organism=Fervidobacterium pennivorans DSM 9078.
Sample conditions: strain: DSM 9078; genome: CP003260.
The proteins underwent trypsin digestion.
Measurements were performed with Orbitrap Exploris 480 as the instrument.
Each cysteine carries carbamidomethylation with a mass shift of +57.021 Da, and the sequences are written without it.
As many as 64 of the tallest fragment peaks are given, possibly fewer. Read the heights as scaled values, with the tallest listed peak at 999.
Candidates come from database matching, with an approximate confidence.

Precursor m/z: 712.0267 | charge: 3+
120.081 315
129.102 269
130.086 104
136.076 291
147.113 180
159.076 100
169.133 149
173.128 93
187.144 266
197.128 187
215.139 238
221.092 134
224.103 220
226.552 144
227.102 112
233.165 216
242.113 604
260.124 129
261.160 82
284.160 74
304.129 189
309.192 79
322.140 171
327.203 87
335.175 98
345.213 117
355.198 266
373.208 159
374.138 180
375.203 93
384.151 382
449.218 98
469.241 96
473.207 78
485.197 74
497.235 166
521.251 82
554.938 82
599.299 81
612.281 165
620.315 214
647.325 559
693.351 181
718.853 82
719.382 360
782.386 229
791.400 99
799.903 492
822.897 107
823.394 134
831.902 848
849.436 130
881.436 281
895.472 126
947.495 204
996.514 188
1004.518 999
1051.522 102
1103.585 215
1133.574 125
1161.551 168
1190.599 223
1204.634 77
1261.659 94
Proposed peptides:
#1 ASTIVPEM[Oxidation]VGHTIAVYNGMK | 99%
Monoisotopic mass: 2133.0598 Da
Precursor error: -0.7 ppm
Peak labels:
120.081 315 unknown
129.102 269 y1-H2O
130.086 104 y1-NH3
136.076 291 immonium Y
147.113 180 y1
159.076 100 b2
169.133 149 unknown
173.128 93 unknown
187.144 266 unknown
197.128 187 unknown
215.139 238 unknown
221.092 134 unknown
224.103 220 unknown
226.552 144 unknown
227.102 112 unknown
233.165 216 unknown
242.113 604 b3-H2O
260.124 129 b3
261.160 82 unknown
284.160 74 unknown
304.129 189 unknown
309.192 79 unknown
322.140 171 unknown
327.203 87 unknown
335.175 98 y3
345.213 117 a4
355.198 266 b4-H2O
373.208 159 b4
374.138 180 int. PEM[Oxidation]
375.203 93 unknown
384.151 382 unknown
449.218 98 y4
469.241 96 unknown
473.207 78 int. VPEM[Oxidation]
485.197 74 unknown
497.235 166 unknown
521.251 82 unknown
554.938 82 unknown
599.299 81 unknown
612.281 165 y5
620.315 214 unknown
647.325 559 unknown
693.351 181 unknown
718.853 82 y13++
719.382 360 unknown
782.386 229 y7
791.400 99 unknown
799.903 492 y15-CH4SO++
822.897 107 y15-H2O++
823.394 134 y15-NH3++
831.902 848 y15++
849.436 130 y16-CH4SO++
881.436 281 y16++
895.472 126 y8
947.495 204 unknown
996.514 188 y9
1004.518 999 unknown
1051.522 102 unknown
1103.585 215 unknown
1133.574 125 y10
1161.551 168 unknown
1190.599 223 y11
1204.634 77 unknown
1261.659 94 unknown
Looks chimeric with: YGTVGDIVVCSVR [z=2] - 221.092: b2 | 322.140: b3 | 521.251: y4 | 620.315: y5 | 719.382: y6 | 947.495: y8 | 1004.518: y9 | 1103.585: y10 | 1204.634: y11 | 1261.659: y12